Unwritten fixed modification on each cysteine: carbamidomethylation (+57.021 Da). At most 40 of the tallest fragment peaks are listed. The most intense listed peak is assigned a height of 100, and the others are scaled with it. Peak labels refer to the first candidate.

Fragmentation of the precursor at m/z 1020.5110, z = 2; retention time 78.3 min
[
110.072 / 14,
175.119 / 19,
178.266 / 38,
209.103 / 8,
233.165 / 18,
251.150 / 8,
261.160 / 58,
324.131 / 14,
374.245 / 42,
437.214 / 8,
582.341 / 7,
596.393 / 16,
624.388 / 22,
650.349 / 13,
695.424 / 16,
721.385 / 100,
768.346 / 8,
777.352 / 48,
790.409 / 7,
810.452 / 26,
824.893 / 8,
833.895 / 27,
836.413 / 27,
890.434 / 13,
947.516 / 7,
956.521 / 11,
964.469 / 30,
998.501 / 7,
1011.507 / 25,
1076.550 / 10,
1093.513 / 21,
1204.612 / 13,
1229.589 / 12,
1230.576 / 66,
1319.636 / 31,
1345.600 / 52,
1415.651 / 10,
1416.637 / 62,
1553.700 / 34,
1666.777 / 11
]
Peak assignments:
- 175.119: y1+
- 650.349: y6+
- 721.385: y7+
- 836.413: y8+
- 964.469: y9+
- 1093.513: y10+
- 1230.576: y11+
- 1345.600: y12+
- 1416.637: y13+
- 1553.700: y14+
- 777.352: y14++
- 1666.777: y15+
- 833.895: y15++
- 890.434: y16++
- 261.160: b2+
- 374.245: b3+
- 624.388: b5+
- 695.424: b6+
- 810.452: b7+
- 947.516: b8+
- 1076.550: b9+
- 1204.612: b10+
- 1319.636: b11+
- 768.346: y14-H2O++
- 824.893: b15-NH3++
- 233.165: a2+
- 596.393: a5+
- 1011.507: parent-H2O++
- 209.103: internal HA
- 251.150: internal LH
- 324.131: internal HAD
- 437.214: internal LHAD
- 110.072: imm. H
First choice: IFILHADHEQN[+0.9840]ASTSTVR [confident]
Modifications: deamidation on N11 | Precursor mass error: +0.1 ppm | Cleavages seen: 12 of 17 | Protein match: Citrate synthase (gltA, Q2K8X4) | Location: 223-240 | Precursor neutral mass: 2039.007 Da

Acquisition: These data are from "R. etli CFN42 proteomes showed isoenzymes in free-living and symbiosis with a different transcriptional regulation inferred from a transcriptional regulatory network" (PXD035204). The sample analysed here came from Rhizobium etli CFN 42. Experimental condition: strain: CFN42; material: free-living cells; setting: free-living culture; time: 6 h growth; medium: minimal medium with ammonium chloride and succinate. The digestion used trypsin. The instrument was LTQ, and the fragmentation method was HCD.